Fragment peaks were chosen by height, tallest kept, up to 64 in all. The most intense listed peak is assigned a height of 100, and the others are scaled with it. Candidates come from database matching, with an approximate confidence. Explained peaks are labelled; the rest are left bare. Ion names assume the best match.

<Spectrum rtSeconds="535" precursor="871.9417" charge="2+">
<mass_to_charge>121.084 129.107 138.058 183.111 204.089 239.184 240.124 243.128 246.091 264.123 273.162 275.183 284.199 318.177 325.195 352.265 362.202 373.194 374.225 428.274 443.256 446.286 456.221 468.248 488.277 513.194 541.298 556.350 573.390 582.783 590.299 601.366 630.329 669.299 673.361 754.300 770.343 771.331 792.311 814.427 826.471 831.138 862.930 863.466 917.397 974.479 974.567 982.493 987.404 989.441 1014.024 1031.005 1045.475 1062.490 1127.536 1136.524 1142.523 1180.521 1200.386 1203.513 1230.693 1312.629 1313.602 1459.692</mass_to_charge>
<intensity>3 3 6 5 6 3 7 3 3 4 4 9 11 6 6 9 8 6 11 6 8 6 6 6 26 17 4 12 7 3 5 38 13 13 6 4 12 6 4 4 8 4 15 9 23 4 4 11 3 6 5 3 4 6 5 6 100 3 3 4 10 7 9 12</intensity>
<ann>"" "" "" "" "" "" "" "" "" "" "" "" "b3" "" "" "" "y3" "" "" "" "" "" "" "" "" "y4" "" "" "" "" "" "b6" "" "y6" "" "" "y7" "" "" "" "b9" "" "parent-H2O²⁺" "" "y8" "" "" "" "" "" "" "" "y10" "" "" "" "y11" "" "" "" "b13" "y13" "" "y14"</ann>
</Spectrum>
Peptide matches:
* VAIFGLPGAFTGVC(triox)SQK: 90%
Modified residues: trioxidation on C14 | Formula: C78H123N19O24S | Calculated monoisotopic mass: 1741.8709 Da | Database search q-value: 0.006 | Stretches of unproven order: V1-I3, G5-L6, G8-A9, G12-V13, S15-K17

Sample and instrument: The peptides result from digestion with trypsin. The experiment used TripleTOF 5600 as its mass spectrometer.